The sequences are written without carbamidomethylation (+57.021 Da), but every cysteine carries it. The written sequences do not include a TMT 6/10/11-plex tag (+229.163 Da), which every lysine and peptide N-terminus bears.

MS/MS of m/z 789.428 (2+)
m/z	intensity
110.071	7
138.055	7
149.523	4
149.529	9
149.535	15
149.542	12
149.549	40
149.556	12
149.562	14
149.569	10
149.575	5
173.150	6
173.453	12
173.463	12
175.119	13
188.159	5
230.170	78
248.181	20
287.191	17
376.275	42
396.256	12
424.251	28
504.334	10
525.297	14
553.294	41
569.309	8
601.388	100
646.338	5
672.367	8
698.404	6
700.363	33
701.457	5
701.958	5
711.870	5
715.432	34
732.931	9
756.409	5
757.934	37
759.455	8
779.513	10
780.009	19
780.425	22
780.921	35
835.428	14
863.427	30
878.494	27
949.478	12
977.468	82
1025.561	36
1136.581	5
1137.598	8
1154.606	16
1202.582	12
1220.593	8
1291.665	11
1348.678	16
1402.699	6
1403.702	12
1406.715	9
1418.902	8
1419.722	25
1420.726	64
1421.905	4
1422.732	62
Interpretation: GHEFYNPQK
P(correct): 0.99
Other contenders: nothing close
Theoretical neutral mass: 1576.8404 Da
Matched intensity: 58%
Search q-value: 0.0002
Species: Homo sapiens
Order not shown by the fragments: none
Peaks accounted for:
110.071 Imm-H
230.170 whole tag
287.191 b1
376.275 y1
396.256 a2
424.251 b2
504.334 y2
525.297 a3
553.294 b3
601.388 y3
646.338 y8(2+)
672.367 a4
698.404 y4-NH3
700.363 b4
715.432 y4
780.425 precursor-H2O(2+)
780.921 precursor-NH3(2+)
835.428 a5
863.427 b5
878.494 y5
949.478 a6
977.468 b6
1025.561 y6
1154.606 y7
1202.582 b8
1291.665 y8

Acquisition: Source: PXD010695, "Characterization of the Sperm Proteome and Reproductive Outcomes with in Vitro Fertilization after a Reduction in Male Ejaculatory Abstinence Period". The sample was obtained from Homo sapiens. Cleavage enzyme: trypsin. Acquisition: HCD on Orbitrap Fusion.